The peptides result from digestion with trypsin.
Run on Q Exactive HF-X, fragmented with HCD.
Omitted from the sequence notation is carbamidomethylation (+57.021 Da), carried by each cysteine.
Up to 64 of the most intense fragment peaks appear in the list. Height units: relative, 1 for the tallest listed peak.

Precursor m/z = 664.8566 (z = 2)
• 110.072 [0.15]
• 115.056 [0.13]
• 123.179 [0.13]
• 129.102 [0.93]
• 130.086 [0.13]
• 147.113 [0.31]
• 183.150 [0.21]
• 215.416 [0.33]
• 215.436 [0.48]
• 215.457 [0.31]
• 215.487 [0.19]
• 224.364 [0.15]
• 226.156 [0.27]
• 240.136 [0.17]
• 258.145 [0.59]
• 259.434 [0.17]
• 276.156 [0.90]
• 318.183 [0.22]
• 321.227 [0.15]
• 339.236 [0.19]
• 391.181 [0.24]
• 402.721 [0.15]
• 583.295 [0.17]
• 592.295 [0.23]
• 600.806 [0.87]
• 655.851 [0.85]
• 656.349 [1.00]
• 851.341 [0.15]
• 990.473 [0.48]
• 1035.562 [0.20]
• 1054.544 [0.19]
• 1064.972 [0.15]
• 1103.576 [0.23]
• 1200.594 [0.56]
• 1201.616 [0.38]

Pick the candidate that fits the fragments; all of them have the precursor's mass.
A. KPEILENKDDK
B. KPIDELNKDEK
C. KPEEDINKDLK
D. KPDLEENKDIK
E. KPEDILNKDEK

B, KPIDELNKDEK.

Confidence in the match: 99%
Marked peaks:
y1: 147.113
y2: 276.156
y3: 391.181
y8: 990.473
y9: 1103.576
y10: 1200.594
y10^2: 600.806
b2: 226.156
b3: 339.236
y1-H2O: 129.102
y1-NH3: 130.086
y2-H2O: 258.145
y10-NH3^2: 592.295
b3-H2O: 321.227
b9-H2O: 1035.562
b10-NH3^2: 583.295
precursor-H2O^2: 655.851
precursor-NH3^2: 656.349